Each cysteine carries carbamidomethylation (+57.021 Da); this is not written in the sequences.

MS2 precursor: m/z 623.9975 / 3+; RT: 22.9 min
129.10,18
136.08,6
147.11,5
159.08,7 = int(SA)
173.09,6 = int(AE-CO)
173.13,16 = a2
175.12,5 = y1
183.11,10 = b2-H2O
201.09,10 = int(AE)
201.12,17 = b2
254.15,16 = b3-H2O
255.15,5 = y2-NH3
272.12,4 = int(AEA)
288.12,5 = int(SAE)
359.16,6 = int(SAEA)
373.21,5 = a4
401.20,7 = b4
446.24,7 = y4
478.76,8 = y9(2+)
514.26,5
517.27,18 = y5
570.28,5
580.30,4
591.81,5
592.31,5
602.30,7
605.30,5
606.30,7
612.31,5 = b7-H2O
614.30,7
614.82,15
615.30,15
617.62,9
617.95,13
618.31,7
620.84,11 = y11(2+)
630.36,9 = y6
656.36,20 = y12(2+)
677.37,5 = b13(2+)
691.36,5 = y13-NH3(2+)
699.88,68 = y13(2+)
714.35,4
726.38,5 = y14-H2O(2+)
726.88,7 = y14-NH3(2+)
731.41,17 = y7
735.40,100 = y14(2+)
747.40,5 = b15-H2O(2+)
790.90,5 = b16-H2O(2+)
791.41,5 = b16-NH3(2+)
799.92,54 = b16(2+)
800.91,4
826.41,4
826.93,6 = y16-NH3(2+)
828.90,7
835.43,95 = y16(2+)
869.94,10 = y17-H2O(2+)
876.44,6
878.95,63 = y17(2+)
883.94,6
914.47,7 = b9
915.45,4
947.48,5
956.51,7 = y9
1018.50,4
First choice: LSAEASARQPQTLASSPR
Match confidence: 99%
Modified residues: none
Calculated monoisotopic mass: 1868.9704 Da
Precursor mass error: +0.1 ppm
Observed mass: 1868.971 Da
Residues the ladder does not order: A3-E4, R8-Q9, P10-Q11

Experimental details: Spectra were acquired by HCD fragmentation. Sample: chemically synthesised peptides.